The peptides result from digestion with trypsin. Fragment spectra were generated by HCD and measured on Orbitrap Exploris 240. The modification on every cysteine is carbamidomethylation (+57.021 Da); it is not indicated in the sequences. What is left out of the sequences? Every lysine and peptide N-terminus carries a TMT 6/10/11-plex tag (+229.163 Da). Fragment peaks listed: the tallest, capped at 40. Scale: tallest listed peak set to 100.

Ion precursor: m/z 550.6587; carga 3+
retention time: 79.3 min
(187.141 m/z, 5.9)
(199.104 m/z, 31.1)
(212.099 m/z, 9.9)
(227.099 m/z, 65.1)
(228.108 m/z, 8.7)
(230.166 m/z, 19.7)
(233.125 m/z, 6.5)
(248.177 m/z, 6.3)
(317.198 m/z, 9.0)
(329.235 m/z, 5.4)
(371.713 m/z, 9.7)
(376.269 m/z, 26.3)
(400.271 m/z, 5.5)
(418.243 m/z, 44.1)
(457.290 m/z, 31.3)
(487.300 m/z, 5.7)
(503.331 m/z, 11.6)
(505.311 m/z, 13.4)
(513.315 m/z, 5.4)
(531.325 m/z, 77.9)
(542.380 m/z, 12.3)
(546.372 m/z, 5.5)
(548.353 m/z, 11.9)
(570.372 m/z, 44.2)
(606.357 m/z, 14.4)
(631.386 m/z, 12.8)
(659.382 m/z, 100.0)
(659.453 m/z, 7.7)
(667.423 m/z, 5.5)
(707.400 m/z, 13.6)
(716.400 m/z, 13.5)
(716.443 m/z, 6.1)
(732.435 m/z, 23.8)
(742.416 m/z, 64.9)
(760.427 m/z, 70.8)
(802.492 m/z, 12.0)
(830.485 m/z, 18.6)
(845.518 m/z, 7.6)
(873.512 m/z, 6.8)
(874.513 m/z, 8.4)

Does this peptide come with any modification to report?
No, nothing to report.

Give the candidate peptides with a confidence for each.
VQIPYLTTEK
ID confidence: high
Alternative assignments: none close

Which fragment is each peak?
intact tag = 230.166, b1 = 329.235, y1 = 376.269, b2 = 457.290, y2-H2O = 487.300, y2 = 505.311, a3 = 542.380, b3 = 570.372, y3 = 606.357, b4 = 667.423, y4 = 707.400, a5 = 802.492, b5 = 830.485